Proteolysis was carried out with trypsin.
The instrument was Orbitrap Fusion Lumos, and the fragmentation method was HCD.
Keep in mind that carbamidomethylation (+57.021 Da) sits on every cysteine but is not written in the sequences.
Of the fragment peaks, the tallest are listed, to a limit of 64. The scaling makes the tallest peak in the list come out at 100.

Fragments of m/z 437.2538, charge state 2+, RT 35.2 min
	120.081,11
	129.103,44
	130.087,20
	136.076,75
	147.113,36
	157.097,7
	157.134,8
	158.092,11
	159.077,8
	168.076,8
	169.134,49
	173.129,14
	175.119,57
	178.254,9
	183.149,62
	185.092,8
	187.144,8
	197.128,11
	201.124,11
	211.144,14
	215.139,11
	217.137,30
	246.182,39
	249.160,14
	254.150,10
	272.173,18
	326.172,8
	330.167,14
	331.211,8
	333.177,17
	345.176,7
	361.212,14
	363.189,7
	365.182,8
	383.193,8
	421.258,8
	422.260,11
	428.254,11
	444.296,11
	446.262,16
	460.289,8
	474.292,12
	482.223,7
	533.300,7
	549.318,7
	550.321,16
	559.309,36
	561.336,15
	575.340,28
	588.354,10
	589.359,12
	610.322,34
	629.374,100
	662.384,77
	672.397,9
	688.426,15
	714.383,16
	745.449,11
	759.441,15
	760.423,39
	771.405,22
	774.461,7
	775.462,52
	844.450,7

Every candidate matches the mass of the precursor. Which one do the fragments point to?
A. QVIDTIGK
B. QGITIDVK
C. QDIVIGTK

B, QGITIDVK. Tally of matched b and y ions: 3 for A, 7 for B and 2 for C.

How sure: 90%
Fragment annotation:
129.103,y1-H2O
246.182,y2
147.113,y1
610.322,b6-H2O
575.340,y5
130.087,y1-NH3
688.426,y6
361.212,y3
474.292,y4
428.254,precursor-H2O^2+
745.449,y7
158.092,a2
383.193,b4-NH3
168.076,b2-H2O